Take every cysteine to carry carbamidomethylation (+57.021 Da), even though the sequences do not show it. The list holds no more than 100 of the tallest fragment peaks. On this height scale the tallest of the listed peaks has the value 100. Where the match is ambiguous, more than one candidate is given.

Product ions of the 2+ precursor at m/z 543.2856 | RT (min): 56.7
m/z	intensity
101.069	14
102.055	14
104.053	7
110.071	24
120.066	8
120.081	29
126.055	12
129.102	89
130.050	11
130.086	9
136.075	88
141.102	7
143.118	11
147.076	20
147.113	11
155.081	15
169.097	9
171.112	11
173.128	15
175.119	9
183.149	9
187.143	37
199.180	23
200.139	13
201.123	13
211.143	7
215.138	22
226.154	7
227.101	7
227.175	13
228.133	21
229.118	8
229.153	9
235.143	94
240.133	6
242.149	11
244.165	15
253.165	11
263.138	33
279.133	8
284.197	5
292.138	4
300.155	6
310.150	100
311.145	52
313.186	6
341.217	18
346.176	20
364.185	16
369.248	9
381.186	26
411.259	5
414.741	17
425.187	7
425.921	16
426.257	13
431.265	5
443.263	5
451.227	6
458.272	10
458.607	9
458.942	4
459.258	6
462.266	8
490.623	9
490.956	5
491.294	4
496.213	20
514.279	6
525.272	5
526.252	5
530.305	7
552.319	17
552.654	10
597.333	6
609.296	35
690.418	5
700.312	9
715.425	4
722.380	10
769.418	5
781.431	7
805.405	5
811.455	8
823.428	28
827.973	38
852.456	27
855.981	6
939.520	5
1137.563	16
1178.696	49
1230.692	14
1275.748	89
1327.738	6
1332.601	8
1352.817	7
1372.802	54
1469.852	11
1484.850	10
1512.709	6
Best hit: YVTIIDAPGH (prob. 0.99)
Monoisotopic mass: 1084.5553 Da; Mass error: +1.2 ppm; Explained intensity: 30%; Bond coverage: 6 of 9; From protein: Elongation factor 1-alpha 1 (Eef1a1, P10126); Location: 86-95; Organism: Mus musculus; Residues the ladder does not order: Y1-V2, P8-H10
Assignments: 110.07 is H immonium | 136.08 is Y immonium | 235.14 is a_2 | 263.14 is b_2 | 292.14 is y_3-H2O | 300.16 is internal IDA | 310.15 is y_3 | 346.18 is b_3-H2O | 364.19 is b_3 | 381.19 is y_4 | 459.26 is b_4-H2O | 496.21 is y_5 | 609.30 is y_6 | 722.38 is y_7 | 823.43 is y_8

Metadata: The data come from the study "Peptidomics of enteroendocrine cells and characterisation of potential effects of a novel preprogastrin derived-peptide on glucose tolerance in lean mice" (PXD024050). Derived from Mus musculus. Measurement was carried out with no protease digestion. Spectra from Q Exactive.